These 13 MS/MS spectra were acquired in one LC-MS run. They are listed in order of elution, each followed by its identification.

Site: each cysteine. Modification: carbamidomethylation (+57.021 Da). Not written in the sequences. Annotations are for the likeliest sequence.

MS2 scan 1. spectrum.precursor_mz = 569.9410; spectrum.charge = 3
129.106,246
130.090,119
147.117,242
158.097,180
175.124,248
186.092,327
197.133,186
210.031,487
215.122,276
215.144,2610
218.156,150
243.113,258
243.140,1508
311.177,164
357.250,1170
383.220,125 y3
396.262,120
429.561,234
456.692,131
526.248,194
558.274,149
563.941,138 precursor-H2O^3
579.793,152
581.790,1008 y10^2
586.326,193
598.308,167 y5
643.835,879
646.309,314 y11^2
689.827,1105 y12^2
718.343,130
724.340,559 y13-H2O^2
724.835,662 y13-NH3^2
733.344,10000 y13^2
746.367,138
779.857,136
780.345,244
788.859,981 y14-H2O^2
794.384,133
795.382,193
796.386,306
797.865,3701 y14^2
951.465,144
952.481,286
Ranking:
1) LESSESRSSFSQHAR: almost certain

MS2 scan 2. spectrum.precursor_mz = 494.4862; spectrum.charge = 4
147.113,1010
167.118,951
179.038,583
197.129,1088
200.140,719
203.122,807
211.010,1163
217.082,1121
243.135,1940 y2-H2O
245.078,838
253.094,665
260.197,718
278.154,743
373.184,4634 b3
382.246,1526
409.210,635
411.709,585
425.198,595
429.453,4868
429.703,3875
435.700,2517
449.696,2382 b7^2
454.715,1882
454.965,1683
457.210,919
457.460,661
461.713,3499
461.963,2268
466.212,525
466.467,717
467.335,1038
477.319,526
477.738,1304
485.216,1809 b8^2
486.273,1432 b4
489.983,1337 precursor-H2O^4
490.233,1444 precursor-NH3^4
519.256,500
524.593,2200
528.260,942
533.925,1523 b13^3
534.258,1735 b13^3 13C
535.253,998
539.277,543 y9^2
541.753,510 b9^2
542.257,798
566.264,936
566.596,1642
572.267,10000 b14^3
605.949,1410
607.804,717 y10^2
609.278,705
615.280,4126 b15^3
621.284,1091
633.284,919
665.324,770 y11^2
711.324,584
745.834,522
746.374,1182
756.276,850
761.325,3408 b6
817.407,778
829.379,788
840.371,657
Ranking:
1) RTDLCDHALHRSHDEL: almost certain

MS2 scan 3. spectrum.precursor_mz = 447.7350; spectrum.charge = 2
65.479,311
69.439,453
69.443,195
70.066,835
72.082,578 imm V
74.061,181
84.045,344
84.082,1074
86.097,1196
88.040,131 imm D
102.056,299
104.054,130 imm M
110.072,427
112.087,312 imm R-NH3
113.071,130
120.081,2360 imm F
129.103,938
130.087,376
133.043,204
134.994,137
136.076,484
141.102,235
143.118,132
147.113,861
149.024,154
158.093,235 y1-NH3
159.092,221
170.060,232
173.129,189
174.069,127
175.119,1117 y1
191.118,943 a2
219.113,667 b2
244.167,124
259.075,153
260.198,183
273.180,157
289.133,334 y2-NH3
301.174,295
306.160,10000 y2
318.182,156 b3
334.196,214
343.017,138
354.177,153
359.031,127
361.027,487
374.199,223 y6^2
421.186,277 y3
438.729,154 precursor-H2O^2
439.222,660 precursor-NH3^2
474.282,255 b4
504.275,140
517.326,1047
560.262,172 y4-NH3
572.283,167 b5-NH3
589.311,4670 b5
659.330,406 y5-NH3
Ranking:
1) FAVRDMR: almost certain

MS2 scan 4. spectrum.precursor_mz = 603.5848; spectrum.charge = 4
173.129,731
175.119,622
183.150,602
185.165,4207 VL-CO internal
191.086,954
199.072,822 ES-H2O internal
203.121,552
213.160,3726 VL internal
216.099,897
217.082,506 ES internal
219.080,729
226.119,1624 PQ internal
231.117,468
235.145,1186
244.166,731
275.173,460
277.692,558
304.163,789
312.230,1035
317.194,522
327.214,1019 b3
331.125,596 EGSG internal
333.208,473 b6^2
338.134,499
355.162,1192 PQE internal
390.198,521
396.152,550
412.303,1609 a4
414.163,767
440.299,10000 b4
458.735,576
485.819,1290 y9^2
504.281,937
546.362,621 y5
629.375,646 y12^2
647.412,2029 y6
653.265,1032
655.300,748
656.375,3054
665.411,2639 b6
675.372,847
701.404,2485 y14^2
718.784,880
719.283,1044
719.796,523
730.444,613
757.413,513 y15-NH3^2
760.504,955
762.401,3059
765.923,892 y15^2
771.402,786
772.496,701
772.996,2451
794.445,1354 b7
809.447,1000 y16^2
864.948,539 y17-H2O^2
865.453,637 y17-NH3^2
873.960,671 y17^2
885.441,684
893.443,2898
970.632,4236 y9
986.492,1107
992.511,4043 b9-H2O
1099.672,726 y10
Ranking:
1) RAVLPQESEGSGTEPLITGTLKK: almost certain

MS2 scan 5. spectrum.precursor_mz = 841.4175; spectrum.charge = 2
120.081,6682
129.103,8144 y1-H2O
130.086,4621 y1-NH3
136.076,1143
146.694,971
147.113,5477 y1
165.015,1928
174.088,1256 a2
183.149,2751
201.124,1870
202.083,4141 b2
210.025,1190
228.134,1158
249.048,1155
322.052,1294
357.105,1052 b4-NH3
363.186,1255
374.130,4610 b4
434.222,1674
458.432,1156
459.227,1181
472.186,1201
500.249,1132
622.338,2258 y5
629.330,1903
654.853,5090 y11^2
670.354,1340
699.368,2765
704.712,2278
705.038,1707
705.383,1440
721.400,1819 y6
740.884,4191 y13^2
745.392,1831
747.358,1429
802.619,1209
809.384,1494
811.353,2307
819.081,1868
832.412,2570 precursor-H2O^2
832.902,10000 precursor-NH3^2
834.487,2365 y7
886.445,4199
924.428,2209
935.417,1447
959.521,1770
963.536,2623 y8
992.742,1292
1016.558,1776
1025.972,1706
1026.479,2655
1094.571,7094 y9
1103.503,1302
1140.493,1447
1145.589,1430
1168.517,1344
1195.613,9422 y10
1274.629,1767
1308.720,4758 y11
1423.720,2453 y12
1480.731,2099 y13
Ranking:
1) NSGDLTMEIVRTSMK: almost certain

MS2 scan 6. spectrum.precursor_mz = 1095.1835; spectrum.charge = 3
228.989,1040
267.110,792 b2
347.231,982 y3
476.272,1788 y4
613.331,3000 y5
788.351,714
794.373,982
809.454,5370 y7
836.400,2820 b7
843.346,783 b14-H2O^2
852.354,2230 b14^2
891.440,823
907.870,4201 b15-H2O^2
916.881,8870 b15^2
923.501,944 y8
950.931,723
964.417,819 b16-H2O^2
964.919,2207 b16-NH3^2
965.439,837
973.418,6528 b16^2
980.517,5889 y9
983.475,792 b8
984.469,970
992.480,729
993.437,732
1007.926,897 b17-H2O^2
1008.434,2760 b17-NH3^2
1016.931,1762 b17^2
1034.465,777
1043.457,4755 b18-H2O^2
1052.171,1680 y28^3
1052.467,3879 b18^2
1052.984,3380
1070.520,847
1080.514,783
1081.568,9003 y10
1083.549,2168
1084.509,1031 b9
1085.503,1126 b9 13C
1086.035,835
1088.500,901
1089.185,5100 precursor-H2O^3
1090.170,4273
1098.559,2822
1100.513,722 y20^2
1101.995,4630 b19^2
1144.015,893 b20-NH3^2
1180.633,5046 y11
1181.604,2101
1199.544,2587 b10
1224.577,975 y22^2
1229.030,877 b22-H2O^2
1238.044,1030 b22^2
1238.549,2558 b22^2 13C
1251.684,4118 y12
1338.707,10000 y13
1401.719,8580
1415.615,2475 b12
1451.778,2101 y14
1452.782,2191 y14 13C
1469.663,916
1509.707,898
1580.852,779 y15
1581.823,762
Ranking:
1) EHGRNELFTDSECQEISAVTGNPVHESLK: almost certain

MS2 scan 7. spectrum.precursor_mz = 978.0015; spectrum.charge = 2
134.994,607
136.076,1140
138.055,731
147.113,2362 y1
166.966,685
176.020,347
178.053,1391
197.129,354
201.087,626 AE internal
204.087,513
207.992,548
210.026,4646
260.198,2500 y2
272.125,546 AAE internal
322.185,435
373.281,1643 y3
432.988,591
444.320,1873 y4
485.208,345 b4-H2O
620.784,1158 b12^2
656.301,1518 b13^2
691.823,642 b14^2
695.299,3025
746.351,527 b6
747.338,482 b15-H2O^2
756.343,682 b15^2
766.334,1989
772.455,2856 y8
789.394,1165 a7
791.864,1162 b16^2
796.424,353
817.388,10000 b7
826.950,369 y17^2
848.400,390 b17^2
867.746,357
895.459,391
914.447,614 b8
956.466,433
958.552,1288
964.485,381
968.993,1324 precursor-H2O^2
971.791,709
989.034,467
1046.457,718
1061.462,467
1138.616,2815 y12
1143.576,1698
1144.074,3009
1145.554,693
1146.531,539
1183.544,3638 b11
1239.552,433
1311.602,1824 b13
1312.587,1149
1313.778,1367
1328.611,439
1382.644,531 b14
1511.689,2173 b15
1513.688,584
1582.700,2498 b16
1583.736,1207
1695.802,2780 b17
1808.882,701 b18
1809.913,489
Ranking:
1) [+42.0106]-METVRSAPPGDGAAEALLK: almost certain

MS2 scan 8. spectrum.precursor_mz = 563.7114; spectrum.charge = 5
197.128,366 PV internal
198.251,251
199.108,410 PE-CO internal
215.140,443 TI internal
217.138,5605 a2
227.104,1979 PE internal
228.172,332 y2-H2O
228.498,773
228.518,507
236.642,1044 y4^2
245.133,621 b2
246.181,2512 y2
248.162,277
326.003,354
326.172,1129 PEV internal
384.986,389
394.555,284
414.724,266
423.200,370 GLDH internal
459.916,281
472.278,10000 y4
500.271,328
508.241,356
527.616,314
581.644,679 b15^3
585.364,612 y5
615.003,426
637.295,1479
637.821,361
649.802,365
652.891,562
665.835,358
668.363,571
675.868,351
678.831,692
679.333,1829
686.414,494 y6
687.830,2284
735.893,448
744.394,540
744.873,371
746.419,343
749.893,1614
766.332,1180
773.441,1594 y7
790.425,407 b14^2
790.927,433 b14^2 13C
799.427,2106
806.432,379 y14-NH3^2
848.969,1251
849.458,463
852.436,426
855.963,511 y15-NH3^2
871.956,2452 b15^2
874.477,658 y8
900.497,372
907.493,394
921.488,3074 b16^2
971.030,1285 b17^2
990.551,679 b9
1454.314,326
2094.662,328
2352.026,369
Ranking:
1) MIGLDHPLIPVQHQYVVTSTIPEVK: highly likely

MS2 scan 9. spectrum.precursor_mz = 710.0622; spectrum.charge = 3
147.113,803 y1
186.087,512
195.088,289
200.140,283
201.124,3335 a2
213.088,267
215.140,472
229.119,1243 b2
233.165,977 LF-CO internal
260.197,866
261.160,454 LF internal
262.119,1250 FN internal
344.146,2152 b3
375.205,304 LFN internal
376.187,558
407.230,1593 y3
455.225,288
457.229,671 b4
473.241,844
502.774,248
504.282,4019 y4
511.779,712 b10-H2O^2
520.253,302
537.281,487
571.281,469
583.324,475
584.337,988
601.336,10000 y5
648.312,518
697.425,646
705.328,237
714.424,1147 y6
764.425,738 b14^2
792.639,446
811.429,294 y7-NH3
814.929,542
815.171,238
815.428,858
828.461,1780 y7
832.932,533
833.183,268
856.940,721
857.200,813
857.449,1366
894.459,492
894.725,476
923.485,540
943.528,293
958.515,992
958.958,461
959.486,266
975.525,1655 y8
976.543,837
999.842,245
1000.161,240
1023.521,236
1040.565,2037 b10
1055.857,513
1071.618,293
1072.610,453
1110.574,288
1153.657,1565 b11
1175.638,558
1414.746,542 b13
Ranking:
1) DLDIKPVTTGLFNLPPPYK: almost certain

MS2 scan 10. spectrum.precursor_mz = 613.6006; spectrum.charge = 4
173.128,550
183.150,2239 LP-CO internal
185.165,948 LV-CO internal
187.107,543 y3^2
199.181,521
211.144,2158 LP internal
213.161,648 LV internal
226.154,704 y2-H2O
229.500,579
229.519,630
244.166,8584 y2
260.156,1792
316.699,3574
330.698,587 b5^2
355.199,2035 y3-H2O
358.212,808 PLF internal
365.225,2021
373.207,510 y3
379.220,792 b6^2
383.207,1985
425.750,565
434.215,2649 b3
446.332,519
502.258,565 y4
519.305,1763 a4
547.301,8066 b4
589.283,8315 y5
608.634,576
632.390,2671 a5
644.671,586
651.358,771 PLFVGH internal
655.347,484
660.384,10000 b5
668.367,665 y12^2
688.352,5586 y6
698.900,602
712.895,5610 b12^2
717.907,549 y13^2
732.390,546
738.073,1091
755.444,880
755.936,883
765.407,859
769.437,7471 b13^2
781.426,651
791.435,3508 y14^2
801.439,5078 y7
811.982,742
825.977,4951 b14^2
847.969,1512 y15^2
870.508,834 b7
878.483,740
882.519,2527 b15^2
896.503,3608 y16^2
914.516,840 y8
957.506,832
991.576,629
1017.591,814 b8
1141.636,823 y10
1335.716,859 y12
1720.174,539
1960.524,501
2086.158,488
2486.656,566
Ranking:
1) YRNLLPLFVGHNLLLVSEEPK: almost certain

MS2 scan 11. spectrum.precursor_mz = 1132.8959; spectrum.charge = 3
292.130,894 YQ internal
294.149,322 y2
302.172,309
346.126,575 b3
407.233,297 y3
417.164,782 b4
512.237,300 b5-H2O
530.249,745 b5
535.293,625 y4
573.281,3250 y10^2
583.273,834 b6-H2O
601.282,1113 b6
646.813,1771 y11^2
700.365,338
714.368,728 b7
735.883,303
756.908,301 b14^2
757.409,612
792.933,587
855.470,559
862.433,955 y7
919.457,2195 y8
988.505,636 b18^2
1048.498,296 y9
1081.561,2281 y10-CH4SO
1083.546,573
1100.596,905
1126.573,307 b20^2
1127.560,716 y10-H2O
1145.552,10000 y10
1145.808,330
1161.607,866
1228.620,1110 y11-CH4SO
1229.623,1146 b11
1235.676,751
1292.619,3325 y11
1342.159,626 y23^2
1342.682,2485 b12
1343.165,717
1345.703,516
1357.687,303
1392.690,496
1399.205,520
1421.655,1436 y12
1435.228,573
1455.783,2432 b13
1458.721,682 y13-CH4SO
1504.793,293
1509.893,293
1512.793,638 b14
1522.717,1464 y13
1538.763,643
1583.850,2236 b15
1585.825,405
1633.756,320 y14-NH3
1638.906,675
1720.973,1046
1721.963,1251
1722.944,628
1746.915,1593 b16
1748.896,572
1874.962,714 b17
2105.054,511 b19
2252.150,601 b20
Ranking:
1) SEEALALPRDFLLGAYQTEFPEGPTEQLM[+15.9949]K: almost certain

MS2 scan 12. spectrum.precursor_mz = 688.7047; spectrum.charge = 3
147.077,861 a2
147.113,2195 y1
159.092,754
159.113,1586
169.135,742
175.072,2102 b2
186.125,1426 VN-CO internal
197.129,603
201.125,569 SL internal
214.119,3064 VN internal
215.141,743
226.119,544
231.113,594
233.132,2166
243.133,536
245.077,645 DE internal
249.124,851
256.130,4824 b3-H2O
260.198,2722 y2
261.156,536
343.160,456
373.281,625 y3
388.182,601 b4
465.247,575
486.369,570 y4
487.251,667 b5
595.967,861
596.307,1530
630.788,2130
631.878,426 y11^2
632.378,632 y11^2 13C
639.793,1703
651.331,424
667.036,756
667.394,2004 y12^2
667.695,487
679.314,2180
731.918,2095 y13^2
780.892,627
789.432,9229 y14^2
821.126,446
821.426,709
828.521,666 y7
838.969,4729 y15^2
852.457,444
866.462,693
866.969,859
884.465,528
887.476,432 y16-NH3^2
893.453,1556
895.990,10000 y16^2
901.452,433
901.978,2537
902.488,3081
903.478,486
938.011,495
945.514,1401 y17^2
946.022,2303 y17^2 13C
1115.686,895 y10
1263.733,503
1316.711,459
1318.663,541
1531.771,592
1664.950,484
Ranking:
1) SSVNVDEAFSSLARDILLK: almost certain

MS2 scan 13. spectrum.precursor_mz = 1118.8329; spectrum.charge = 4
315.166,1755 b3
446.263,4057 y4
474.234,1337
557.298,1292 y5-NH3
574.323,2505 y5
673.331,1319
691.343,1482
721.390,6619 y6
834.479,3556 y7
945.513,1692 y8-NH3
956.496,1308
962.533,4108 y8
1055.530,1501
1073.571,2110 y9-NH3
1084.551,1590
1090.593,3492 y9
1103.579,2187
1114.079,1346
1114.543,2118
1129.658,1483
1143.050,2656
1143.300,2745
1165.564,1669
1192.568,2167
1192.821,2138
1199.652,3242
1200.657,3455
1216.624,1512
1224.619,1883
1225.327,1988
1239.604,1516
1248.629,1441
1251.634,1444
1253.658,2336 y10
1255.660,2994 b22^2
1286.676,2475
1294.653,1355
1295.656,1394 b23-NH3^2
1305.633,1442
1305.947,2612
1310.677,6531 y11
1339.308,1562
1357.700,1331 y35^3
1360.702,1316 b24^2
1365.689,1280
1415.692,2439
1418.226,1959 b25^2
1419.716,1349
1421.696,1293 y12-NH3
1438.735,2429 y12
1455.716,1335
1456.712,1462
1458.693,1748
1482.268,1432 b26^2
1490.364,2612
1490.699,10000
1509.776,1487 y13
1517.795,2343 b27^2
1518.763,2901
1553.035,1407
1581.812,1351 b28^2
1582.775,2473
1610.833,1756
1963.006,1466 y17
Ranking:
1) LNSSSELAPITWREFANIHPFVPLDQAQGYQQLFQGLEK: highly likely

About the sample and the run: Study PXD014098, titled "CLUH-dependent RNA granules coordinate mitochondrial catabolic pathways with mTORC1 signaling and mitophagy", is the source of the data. The sample derives from Mus musculus. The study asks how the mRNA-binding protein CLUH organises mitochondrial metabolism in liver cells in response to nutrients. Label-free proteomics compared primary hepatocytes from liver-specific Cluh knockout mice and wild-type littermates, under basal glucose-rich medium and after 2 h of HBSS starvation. Sample details: material: primary hepatocytes; genotype: liver-specific Cluh knockout. Protease: trypsin. Acquired on Q Exactive with HCD.